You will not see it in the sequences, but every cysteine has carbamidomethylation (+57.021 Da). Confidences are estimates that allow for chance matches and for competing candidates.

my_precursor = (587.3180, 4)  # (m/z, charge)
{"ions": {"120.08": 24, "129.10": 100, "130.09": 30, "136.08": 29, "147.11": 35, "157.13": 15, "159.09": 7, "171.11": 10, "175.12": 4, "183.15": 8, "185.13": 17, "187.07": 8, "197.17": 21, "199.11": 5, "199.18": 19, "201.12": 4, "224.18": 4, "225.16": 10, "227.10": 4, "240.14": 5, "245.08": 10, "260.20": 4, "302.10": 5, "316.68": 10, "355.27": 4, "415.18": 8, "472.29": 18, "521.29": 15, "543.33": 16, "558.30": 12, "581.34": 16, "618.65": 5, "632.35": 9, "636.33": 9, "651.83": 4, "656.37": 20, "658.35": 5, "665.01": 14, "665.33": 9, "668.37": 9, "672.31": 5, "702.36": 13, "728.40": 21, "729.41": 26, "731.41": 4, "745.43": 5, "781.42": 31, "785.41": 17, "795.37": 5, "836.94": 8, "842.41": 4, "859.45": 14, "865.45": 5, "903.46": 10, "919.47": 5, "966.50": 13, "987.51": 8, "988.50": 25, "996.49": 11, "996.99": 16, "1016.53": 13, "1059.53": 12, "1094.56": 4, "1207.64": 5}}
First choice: KLLGEDEPEKLQTHFSAYIK
Confidence in the match: near certain
Calculated mass: 2345.2267 Da
Bonds covered: 14 of 19
Order not shown by the fragments: K1-L2, G4-E5, P8-E9, S16-Y18
Peak annotations: 147.11 = y1, 260.20 = y2, 581.34 = y5, 728.40 = y6, 865.45 = y7, 966.50 = y8, 1094.56 = y9, 1207.64 = y10, 668.37 = y11^2+, 781.42 = y13^2+, 521.29 = y13^3+, 903.46 = y15^2+, 996.49 = y17^2+, 702.36 = y18^3+, 355.27 = b3, 656.37 = b6, 785.41 = b7, 129.10 = y1-H2O, 130.09 = y1-NH3, 836.94 = y14-H2O^2+, 224.18 = b2-H2O, 225.16 = b2-NH3, 171.11 = int(LG), 187.07 = int(GE), 199.11 = int(EP-CO), 227.10 = int(EP), 245.08 = int(ED), 302.10 = int(GED), 415.18 = int(LGED), 120.08 = Imm-F, 136.08 = Imm-Y, 996.99 = y17^2+ isotope

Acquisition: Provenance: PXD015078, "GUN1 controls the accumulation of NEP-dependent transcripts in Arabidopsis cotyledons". The sample derives from Arabidopsis thaliana. The sample: strain: Col-0; genotype: wild type; material: seedlings (cotyledons); treatment: lincomycin; time: 6 days after sowing; extract: soluble protein fraction. Proteolytic enzyme: trypsin. Which instrument? Q Exactive.